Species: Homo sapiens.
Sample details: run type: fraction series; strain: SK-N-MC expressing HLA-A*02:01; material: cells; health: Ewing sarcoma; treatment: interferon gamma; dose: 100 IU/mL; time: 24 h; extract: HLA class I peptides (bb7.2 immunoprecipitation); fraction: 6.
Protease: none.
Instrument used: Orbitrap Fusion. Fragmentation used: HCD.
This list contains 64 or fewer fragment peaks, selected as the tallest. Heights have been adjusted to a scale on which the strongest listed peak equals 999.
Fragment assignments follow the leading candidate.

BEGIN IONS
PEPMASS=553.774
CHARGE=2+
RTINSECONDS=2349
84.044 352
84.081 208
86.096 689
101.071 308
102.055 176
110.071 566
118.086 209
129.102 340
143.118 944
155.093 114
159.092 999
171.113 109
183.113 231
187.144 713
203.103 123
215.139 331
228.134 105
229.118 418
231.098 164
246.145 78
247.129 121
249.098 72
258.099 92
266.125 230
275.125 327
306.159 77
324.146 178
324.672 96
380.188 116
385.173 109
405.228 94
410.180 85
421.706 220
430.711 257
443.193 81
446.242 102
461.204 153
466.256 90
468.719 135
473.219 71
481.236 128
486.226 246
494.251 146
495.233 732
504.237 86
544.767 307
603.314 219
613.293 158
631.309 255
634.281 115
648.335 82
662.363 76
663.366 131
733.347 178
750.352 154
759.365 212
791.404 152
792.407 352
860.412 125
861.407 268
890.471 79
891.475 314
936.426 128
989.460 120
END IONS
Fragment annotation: Imm-E-H2O = 84.04; Imm-L/I = 86.10; Imm-Q = 101.07; Imm-E = 102.06; Imm-H = 110.07; y1 = 118.09; a2 = 143.12; Imm-W = 159.09; b2 = 171.11; internal-TE-CO = 203.10; y2-H2O = 229.12; internal-TE = 231.10; y2 = 247.13; internal-HQ = 266.13; internal-HH = 275.13; internal-WH = 324.15; b6++ = 380.19; b7-H2O++ = 421.71; b7++ = 430.71; internal-WHH = 461.20; a4 = 466.26; y7++ = 468.72; b8-H2O++ = 486.23; b4 = 494.25; b8++ = 495.23; precursor-H2O++ = 544.77; a5 = 603.31; y5 = 613.29; b5 = 631.31; y6 = 750.35; b6 = 759.37; b7 = 860.41; y7 = 936.43; b8 = 989.46
Peptide call: GLWHHQTEV
P(correct): 0.99
Mods: none
Intensity explained: 66%
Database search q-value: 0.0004
Taxon: Homo sapiens
Measured neutral mass: 1105.533 Da
Residues the ladder does not order: G1-L2
Probable second peptide in the scan: TLVEKEMRV, charge 2, m/z 552.81; its peaks: b2 = 215.14; y3 = 405.23; y5 = 662.36; y6 = 791.40; y7 = 890.47